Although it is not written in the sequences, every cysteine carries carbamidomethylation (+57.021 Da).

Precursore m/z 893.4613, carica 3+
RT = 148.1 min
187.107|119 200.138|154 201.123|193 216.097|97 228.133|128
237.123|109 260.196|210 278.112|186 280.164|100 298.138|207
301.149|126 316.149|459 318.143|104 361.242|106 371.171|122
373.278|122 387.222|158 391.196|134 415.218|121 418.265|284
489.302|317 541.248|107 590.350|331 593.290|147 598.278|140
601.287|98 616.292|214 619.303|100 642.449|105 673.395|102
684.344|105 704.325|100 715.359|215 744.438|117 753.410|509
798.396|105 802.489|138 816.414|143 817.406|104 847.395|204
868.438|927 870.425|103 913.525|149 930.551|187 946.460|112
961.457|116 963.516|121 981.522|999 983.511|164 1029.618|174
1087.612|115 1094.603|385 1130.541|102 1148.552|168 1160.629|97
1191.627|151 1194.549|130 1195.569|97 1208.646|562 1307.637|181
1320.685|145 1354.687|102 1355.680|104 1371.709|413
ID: VTDVSGGVTYTNLYNLLDYTAGTLK
Assignment confidence: very strong
Molecular formula: C120H188N28O41
Monoisotopic mass: 2677.3487 Da
Mass error: +5.0 ppm
Explained intensity: 71%
Bonds covered: 18 of 24
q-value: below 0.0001
Organism: Mytilus edulis
Observed mass: 2677.362 Da
Stretches of unproven order: V1-T2, S5-G7, Y10-N12, L24-K25
Explained peaks: 260.196 is y2, 361.242 is y3, 418.265 is y4, 489.302 is y5, 590.350 is y6, 753.410 is y7, 868.438 is y8, 981.522 is y9, 1094.603 is y10, 1208.646 is y11, 1371.709 is y12, 201.123 is b2, 316.149 is b3, 415.218 is b4, 616.292 is b7, 715.359 is b8, 816.414 is b9, 1194.549 is b12, 1307.637 is b13, 963.516 is y9-H2O, 1191.627 is y11-NH3, 1354.687 is y12-NH3, 298.138 is b3-H2O, 598.278 is b7-H2O, 798.396 is b9-H2O, 961.457 is b10-H2O, 387.222 is a4, 187.107 is internal-VS, 200.138 is internal-NL-CO, 216.097 is internal-TN, 228.133 is internal-NL, 278.112 is internal-YN, 301.149 is internal-VSGG, 391.196 is internal-NLY, 1355.680 is y12-NH3 13C

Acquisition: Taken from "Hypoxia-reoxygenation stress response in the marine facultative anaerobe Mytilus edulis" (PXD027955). Source organism: Mytilus edulis. The proteins were cleaved with trypsin. Instrument for these spectra: Q Exactive.